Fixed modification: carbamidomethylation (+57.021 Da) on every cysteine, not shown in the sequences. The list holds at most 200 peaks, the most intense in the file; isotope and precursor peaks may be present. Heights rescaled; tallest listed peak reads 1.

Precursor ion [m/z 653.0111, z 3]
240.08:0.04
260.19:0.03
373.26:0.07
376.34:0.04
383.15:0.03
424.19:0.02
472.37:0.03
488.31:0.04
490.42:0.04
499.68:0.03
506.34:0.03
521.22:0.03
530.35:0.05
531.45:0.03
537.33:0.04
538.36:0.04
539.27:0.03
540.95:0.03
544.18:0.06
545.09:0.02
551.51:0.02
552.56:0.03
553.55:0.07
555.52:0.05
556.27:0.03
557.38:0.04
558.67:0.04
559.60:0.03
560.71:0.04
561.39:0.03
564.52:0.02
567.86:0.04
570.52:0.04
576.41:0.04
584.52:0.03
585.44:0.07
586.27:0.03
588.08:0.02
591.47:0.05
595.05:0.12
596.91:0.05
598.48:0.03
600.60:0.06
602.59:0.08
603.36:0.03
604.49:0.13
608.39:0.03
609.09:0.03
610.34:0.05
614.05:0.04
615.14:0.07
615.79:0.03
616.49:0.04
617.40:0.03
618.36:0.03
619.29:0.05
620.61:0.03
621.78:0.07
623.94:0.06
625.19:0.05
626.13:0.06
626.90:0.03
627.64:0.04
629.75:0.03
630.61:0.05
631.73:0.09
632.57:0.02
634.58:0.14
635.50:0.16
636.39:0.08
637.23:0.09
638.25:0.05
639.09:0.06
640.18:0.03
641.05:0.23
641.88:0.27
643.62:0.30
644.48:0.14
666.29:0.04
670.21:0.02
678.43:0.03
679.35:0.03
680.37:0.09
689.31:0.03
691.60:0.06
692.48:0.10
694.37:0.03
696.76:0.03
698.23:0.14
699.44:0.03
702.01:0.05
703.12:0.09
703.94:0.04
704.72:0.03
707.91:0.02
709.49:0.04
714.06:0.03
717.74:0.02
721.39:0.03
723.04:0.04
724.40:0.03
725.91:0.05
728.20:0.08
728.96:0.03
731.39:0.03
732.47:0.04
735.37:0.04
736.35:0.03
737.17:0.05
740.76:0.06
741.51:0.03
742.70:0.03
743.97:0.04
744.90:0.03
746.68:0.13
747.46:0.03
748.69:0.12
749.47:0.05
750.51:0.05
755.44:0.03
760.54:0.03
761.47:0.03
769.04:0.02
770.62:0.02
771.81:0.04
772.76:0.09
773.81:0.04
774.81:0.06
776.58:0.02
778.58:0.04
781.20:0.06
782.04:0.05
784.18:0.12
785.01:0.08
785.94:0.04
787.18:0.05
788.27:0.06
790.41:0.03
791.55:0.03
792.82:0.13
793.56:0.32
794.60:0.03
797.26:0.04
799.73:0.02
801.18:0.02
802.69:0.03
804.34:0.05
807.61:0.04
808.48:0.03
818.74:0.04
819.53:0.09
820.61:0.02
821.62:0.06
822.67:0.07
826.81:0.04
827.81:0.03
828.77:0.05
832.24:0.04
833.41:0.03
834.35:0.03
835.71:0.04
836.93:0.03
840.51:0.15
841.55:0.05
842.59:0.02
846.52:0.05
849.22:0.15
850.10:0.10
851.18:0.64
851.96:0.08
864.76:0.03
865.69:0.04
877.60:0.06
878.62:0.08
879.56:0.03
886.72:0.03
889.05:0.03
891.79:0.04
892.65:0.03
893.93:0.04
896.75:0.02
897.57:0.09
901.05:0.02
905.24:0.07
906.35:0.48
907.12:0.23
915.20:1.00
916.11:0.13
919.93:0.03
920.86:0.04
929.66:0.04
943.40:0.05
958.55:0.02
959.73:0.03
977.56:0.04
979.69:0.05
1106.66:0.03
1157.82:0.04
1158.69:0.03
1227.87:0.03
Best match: KQDMVQFTTAYRDILK
Match confidence: 99%
Close rivals: none close
Molecular formula: C87H141N23O26S; Calculated mass: 1956.0139 Da; Matched intensity: 25%; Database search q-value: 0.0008; From protein: Methylglyoxal synthase (mgsA, P42980); Location: 12-27; Taxon: Bacillus subtilis; Stretches of unproven order: V5-T9, A10-R12
Annotated peaks:
y2+: 260.19
y3+: 373.26
y4+: 488.31
b15+++ or y15-H2O+++: 604.49
y12++: 728.20
b13++: 792.82
y13++: 793.56
b14-H2O++: 840.51
y14++: 851.18
y7+: 878.62
y7+ M+1: 879.56
b15++: 906.35
y15++: 915.20

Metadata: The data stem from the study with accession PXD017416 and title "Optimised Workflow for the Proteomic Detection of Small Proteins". Source organism: Bacillus subtilis subsp. subtilis str. 168. Experimental condition: strain: 168 trp+; material: cells (intracellular proteins); extract: Lys-C digest; method: LTQ Orbitrap Elite, CID. The fragments were produced by CID. Low-resolution MS/MS; allow 0.5 m/z on fragment masses.